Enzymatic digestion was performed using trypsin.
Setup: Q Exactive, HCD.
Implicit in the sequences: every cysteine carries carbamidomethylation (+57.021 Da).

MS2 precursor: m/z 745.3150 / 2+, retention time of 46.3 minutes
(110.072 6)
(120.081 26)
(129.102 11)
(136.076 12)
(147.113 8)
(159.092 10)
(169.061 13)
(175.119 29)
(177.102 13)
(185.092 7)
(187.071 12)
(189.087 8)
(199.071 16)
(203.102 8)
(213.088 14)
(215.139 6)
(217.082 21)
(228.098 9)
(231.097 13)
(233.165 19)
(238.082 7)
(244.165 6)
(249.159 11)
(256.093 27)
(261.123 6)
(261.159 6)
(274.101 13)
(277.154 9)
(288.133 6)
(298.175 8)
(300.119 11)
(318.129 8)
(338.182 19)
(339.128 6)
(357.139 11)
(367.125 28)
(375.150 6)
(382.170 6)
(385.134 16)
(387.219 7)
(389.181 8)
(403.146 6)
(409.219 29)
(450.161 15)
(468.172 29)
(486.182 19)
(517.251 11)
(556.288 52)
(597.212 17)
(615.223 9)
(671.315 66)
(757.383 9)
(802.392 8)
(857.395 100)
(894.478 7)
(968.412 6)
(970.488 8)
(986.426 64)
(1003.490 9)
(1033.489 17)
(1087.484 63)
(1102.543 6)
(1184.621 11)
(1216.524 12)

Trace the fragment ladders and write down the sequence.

The 2+ precursor at m/z 745.3150 corresponds to a neutral mass of 1488.615 Da.

y series, C-terminal residue first, counted from water plus a proton (19.018):
y1 175.119: +156.101 = R
y2 338.182: +163.063 = Y
y3 409.219: +71.037 = A
y4 556.288: +147.069 = F
y5 671.315: +115.027 = D
y6 857.395: +186.080 = W
y8 1087.484: +230.089 = possibly E + T, or M + V (order not shown)
y9 1216.524: +129.040 = E
From the final y ion to the full peptide (MH+): 273.10 = possibly C(+57.02) + L/I, or S + W (order not shown)

For the b series, read from the N-terminus and start from a proton (1.007):
b? 187.071: +186.064 = possibly W, or A + D, or E + G (order not shown)
b? 274.101: +87.030 = S
b? 403.146: +129.045 = E

Together the steps give <186.064>SE<230.089>WDFAYR, with each open stretch written as its mass.

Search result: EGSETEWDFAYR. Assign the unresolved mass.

The gap of 186.064 is EG, calculated 186.064.
The gap of 230.089 is TE, calculated 230.090.
Whole peptide: calculated 1488.616 Da, measured 1488.615.

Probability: 99%
Peaks accounted for: 120.081 = F immonium; 136.076 = Y immonium; 159.092 = W immonium; 169.061 = b2-H2O; 175.119 = y1; 187.071 = b2; 189.087 = SE-CO internal; 199.071 = SE-H2O internal; 203.102 = ET-CO internal; 213.088 = ET-H2O internal; 217.082 = SE internal; 231.097 = ET internal; 256.093 = b3-H2O; 274.101 = b3; 300.119 = SET-H2O internal; 318.129 = SET internal; 338.182 = y2; 375.150 = a4; 385.134 = b4-H2O; 403.146 = b4; 409.219 = y3; 486.182 = b5-H2O; 556.288 = y4; 615.223 = b6-H2O; 671.315 = y5; 857.395 = y6; 1087.484 = y8; 1216.524 = y9